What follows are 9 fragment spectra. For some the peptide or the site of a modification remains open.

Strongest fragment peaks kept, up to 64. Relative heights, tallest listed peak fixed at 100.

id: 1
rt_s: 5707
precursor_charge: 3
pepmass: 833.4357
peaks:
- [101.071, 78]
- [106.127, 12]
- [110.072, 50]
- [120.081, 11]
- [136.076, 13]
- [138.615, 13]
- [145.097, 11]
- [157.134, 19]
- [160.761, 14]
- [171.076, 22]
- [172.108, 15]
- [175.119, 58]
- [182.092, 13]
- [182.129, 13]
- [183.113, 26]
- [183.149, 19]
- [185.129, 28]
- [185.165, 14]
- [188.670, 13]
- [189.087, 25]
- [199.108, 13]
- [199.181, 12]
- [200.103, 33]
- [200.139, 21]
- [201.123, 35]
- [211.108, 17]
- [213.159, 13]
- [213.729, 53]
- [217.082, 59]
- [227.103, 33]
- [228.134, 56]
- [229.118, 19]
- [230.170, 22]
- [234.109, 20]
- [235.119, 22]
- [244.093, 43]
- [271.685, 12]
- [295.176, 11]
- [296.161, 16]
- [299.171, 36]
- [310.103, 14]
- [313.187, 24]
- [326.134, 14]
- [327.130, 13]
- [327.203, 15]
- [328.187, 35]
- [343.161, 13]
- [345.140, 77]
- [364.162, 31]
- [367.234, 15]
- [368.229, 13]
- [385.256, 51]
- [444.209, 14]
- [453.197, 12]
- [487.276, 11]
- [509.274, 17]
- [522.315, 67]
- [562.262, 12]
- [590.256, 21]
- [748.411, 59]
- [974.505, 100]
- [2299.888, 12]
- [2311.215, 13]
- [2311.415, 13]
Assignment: TDQVVQALVDLINDPEPEHPLR
Estimated confidence: 0.90
Not ruled out: none in contention
Mods: none | Share of listed intensity explained: 51% | Backbone bonds with an ion: 8 of 21
What each peak is:
101.071: Imm-Q
110.072: Imm-H
175.119: y1
189.087: a2
217.082: b2
299.171: internal VQA
313.187: internal QAL
327.130: b3-H2O
327.203: internal QVV
328.187: internal LVD
343.161: internal DQV
345.140: b3
364.162: internal PEH
368.229: y3-NH3
385.256: y3
444.209: b4
453.197: internal PEPE
522.315: y4
590.256: internal PEPEH
748.411: y6
974.505: y8

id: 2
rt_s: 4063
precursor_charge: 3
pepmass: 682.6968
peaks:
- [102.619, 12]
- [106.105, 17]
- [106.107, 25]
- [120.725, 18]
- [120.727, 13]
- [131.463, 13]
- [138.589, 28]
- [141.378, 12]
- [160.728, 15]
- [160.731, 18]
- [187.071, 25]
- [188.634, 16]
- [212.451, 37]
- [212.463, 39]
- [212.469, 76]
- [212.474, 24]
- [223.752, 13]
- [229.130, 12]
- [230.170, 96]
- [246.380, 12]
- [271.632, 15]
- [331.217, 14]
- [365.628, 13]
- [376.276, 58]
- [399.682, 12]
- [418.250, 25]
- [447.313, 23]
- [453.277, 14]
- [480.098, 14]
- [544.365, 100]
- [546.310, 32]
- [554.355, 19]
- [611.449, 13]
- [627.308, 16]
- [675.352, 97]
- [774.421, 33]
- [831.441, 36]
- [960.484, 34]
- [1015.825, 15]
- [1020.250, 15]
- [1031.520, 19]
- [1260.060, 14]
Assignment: [+229.1629]-TSQEVGEALENDPAK[+229.1629]
Estimated confidence: 0.99
Not ruled out: none in contention
Mods: a TMT 6/10/11-plex tag on the N-terminus and a TMT 6/10/11-plex tag on K15 | Share of listed intensity explained: 51% | Backbone bonds with an ion: 11 of 14
What each peak is:
187.071: internal GE
230.170: cleaved tag
331.217: b1
376.276: y1
418.250: b2
447.313: y2
544.365: y3
546.310: b3
675.352: b4
774.421: b5
831.441: b6
960.484: b7
1031.520: b8

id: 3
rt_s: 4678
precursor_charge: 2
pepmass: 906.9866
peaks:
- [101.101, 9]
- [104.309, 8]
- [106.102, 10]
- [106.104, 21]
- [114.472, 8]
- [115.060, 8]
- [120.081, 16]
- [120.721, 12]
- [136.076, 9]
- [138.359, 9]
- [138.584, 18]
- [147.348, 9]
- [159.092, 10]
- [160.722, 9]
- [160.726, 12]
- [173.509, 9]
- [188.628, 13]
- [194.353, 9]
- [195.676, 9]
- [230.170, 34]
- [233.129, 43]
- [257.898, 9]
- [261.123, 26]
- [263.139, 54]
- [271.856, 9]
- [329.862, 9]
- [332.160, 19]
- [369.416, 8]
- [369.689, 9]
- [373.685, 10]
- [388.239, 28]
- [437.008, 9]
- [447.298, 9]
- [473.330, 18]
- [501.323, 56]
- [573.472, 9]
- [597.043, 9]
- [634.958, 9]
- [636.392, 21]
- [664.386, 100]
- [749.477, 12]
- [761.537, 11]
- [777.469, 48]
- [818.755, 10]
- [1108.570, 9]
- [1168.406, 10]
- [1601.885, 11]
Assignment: [+229.1629]-GTLYIPYAEIAEPF
Estimated confidence: 0.50
Not ruled out: none in contention
What each peak is:
120.081: Imm-F
136.076: Imm-Y
230.170: cleaved tag
233.129: internal PY-CO
261.123: internal PY
263.139: y2
332.160: internal PYA
388.239: b2
473.330: a3
501.323: b3
636.392: a4
664.386: b4
749.477: a5
777.469: b5

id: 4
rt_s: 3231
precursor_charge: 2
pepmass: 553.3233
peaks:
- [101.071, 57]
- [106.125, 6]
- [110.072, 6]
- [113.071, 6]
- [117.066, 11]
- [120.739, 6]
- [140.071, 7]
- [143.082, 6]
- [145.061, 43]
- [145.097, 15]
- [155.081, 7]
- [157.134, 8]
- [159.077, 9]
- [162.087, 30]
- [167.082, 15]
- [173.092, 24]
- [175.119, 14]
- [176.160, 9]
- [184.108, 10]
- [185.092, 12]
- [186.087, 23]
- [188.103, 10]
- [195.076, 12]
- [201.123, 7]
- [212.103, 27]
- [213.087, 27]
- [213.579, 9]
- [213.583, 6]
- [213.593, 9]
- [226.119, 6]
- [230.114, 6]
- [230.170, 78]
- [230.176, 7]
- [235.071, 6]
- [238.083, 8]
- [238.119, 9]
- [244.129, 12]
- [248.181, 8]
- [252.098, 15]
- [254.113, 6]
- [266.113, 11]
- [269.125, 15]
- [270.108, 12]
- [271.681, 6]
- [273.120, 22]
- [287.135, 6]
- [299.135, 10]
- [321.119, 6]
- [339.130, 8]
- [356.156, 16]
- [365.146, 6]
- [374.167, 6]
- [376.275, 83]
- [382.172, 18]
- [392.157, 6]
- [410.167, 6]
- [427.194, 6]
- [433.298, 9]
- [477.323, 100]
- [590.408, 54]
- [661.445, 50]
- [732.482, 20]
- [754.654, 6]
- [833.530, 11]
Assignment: SGQTAALTK[+229.1629]
Estimated confidence: 0.99
Not ruled out: none in contention
Mods: a TMT 6/10/11-plex tag on K9 | Share of listed intensity explained: 55% | Backbone bonds with an ion: 7 of 8
What each peak is:
101.071: Imm-Q
117.066: a2
145.061: b2
226.119: internal TAA-H2O
230.170: cleaved tag
244.129: internal TAA
269.125: internal GQT-H2O
273.120: b3
287.135: internal GQT
356.156: b4-H2O
374.167: b4
376.275: y1
427.194: b5-H2O
477.323: y2
590.408: y3
661.445: y4
732.482: y5
833.530: y6

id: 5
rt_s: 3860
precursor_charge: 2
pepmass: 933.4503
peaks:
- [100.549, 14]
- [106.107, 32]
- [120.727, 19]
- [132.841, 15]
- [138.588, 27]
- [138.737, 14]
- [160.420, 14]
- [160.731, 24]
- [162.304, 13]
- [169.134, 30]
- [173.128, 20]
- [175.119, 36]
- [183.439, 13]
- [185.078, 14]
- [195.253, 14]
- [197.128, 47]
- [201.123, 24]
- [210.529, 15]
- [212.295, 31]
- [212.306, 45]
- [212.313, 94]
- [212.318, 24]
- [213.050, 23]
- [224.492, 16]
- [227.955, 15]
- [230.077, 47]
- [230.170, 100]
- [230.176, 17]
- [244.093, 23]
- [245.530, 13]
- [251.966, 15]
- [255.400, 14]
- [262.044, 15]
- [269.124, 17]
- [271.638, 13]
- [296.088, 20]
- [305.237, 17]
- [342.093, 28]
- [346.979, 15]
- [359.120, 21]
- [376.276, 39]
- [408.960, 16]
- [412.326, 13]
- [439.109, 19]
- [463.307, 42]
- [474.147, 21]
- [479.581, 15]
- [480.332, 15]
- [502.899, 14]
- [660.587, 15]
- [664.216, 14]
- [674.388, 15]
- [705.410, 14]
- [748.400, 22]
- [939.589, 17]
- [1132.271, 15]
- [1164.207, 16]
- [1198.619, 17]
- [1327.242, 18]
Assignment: DNEDLESIASSNQSK[+229.1629]
Estimated confidence: 0.85
Not ruled out: none in contention
Mods: a TMT 6/10/11-plex tag on K15 | Share of listed intensity explained: 25% | Backbone bonds with an ion: 6 of 14
What each peak is:
213.050: b2-NH3
230.077: b2
230.170: cleaved tag
342.093: b3-NH3
359.120: b3
376.276: y1
463.307: y2
474.147: b4
705.410: y4

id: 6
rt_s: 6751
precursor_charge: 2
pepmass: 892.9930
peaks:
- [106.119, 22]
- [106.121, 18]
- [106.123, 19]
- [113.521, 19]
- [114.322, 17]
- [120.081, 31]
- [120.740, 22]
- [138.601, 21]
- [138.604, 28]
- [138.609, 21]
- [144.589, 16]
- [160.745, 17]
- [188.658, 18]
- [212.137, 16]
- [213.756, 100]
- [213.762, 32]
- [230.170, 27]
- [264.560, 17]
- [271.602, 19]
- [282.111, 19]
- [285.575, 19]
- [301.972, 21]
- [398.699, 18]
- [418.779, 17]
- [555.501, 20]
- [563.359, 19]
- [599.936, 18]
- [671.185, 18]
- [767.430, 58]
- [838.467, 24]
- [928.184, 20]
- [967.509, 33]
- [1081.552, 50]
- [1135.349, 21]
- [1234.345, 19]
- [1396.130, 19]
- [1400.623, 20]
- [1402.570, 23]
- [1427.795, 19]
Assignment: [+229.1629]-VFGSFAENLAFLLQ
Estimated confidence: 0.65
Not ruled out: none in contention
What each peak is:
120.081: Imm-F
230.170: cleaved tag
767.430: b5
838.467: b6
967.509: b7
1081.552: b8

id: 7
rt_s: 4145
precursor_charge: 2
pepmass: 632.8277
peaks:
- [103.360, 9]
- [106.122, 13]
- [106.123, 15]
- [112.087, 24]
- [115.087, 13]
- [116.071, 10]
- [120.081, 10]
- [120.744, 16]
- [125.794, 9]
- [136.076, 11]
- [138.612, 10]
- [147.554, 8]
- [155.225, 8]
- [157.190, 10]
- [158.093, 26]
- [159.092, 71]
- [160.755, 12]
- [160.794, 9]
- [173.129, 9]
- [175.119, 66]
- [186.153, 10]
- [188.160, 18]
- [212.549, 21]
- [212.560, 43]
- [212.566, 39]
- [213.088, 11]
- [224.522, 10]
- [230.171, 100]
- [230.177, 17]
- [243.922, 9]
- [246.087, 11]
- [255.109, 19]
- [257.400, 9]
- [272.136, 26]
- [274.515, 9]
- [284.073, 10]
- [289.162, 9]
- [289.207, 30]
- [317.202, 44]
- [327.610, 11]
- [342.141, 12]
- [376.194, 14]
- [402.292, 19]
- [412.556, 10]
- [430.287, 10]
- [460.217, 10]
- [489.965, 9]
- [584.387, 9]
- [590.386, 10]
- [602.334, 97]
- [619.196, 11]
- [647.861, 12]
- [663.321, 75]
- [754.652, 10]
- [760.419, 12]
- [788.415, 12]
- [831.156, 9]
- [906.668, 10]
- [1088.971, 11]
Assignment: [+229.1629]-SIGDWTSNR
Estimated confidence: 0.99
Not ruled out: none in contention
Mods: a TMT 6/10/11-plex tag on the N-terminus | Share of listed intensity explained: 55% | Backbone bonds with an ion: 7 of 8
What each peak is:
112.087: Imm-R-NH3
158.093: y1-NH3
159.092: Imm-W
175.119: y1
230.171: cleaved tag
272.136: y2-NH3
289.162: y2
289.207: a1
317.202: b1
376.194: y3
402.292: a2
430.287: b2
460.217: y4-NH3
602.334: b4
663.321: y5
760.419: a5
788.415: b5

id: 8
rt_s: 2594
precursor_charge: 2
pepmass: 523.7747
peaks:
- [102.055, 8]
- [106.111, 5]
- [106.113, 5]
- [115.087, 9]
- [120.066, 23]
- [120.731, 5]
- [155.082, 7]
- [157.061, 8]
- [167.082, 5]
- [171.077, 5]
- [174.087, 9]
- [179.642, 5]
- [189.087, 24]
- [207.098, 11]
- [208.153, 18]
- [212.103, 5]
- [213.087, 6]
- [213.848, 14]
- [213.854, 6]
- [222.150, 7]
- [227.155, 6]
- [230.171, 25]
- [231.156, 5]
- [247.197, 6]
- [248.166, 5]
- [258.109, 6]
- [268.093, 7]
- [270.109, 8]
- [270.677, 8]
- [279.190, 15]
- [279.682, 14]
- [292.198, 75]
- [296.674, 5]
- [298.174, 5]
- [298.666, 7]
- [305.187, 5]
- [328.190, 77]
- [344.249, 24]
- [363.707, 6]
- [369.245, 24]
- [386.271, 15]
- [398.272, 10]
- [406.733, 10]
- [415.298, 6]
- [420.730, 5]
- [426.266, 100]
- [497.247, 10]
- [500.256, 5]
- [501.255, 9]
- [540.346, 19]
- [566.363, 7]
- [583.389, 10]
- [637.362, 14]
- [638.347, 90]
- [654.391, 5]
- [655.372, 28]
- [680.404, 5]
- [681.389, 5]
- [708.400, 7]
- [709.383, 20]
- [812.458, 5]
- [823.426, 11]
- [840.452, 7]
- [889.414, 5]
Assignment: [+229.1629]-RGPN[+0.9840]ANST
Estimated confidence: 0.99
Not ruled out: none in contention
Mods: a TMT 6/10/11-plex tag on the N-terminus and deamidation on N4 | Share of listed intensity explained: 56% | Backbone bonds with an ion: 6 of 7
What each peak is:
102.055: y1-H2O
120.066: y1
155.082: internal GP
189.087: y2-H2O
207.098: y2
213.087: internal PN[+0.9840]
230.171: cleaved tag
270.109: internal GPN[+0.9840]
328.190: b4^2+
363.707: b5^2+
386.271: b1
415.298: a2
420.730: b6^2+
426.266: b2-NH3
540.346: b3
637.362: b4-H2O
638.347: b4-NH3
655.372: b4
708.400: b5-H2O
709.383: b5-NH3
812.458: a6
823.426: b6-NH3
840.452: b6

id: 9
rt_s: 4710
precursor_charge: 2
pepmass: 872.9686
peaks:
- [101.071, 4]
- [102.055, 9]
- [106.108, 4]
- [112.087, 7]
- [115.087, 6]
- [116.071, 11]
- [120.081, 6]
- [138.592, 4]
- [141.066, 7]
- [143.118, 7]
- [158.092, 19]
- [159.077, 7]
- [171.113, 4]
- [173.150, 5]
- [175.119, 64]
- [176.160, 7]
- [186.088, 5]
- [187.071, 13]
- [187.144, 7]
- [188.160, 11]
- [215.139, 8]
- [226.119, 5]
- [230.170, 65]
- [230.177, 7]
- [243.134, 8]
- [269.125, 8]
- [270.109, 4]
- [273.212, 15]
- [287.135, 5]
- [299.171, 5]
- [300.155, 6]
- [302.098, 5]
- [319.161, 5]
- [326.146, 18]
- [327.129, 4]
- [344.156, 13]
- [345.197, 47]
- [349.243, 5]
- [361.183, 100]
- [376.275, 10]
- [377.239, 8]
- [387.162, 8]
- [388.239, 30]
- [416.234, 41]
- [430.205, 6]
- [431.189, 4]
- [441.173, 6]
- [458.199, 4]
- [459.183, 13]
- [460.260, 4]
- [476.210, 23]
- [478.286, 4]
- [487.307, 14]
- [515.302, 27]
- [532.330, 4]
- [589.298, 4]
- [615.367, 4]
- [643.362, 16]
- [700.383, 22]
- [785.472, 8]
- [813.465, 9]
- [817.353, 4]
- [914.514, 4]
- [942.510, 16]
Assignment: [+229.1629]-DAVQGLELTLN[+0.9840]GER
Estimated confidence: 0.99
Not ruled out: none in contention
Mods: a TMT 6/10/11-plex tag on the N-terminus and deamidation on N11 | Share of listed intensity explained: 77% | Backbone bonds with an ion: 11 of 13
What each peak is:
101.071: Imm-Q
102.055: Imm-E
112.087: Imm-R-NH3
143.118: internal AV-CO
158.092: y1-NH3
159.077: internal GE-CO
171.113: internal AV
175.119: y1
186.088: internal QG
187.071: internal GE
187.144: internal LT-CO
215.139: internal LT
230.170: cleaved tag
243.134: internal LE
287.135: y2-NH3
299.171: internal AVQ
300.155: internal GLE
302.098: internal N[+0.9840]GE
344.156: y3-NH3
345.197: b1
361.183: y3
388.239: a2
416.234: b2
458.199: y4-H2O
459.183: y4-NH3
476.210: y4
487.307: a3
515.302: b3
589.298: y5
615.367: a4
643.362: b4
700.383: b5
785.472: a6
813.465: b6
914.514: a7
942.510: b7

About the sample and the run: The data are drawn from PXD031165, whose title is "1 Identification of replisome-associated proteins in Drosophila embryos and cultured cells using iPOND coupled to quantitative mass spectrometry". The specimen is from Drosophila melanogaster. Sample conditions: material: whole embryos; time: 3-5 h after egg laying (post-MZT); extract: iPOND streptavidin pull-down of EdU-labelled nascent chromatin; multiplexed conditions: EdU pulse and thymidine chase replicates. Protein digestion was performed with trypsin. Tandem mass spectra were obtained by HCD.